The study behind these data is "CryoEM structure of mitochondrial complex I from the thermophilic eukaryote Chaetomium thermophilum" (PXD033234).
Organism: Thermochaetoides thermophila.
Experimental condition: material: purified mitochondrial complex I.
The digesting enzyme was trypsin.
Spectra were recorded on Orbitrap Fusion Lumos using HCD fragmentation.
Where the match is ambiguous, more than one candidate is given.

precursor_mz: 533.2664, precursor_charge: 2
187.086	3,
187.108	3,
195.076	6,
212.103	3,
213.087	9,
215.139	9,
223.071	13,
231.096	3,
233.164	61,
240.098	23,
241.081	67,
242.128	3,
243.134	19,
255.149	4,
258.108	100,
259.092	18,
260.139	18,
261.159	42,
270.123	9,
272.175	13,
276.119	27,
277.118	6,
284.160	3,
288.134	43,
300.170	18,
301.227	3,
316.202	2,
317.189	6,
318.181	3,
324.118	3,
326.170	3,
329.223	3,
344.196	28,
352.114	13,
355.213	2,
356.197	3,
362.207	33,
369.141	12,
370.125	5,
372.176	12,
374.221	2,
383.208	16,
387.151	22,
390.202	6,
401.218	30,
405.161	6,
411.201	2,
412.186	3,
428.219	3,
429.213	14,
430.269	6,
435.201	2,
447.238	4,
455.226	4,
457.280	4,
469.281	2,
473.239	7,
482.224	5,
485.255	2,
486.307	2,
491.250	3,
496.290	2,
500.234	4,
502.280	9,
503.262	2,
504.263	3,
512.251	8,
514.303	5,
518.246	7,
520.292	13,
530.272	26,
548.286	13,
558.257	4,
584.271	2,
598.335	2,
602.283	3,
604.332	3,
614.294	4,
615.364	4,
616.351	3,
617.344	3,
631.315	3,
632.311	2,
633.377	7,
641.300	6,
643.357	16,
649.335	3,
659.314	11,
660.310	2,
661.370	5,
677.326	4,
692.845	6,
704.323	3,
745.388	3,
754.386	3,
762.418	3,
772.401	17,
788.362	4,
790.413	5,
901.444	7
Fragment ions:
  276.119 y2 +EQ
  405.161 y3 +E
  518.246 y4 +L
  704.323 y5 +W
  261.159 b2 +FL
  362.207 b3 +T
  548.286 b4 +W
  661.370 b5 +L
  790.413 b6 +E
  258.108 y2-H2O
  259.092 y2-NH3
  387.151 y3-H2O
  500.234 y4-H2O
  344.196 b3-H2O
  530.272 b4-H2O
  643.357 b5-H2O
  772.401 b6-H2O
  901.444 b7-H2O
  233.164 a2
  520.292 a4
  633.377 a5
  762.418 a6
  215.139 int LT
  243.134 int LE
  260.139 int TW-CO
  270.123 int TW-H2O
  272.175 int WL-CO
  288.134 int TW
  300.170 int WL
  372.176 int LEE
  383.208 int LTW-H2O
  401.218 int LTW
  411.201 int WLE-H2O
  429.213 int WLE
  514.303 int LTWL
  558.257 int WLEE
Call: FLTWLEEQ 0.99
PTMs: none
Elemental formula: C51H72N10O15
Mass error: +0.4 ppm
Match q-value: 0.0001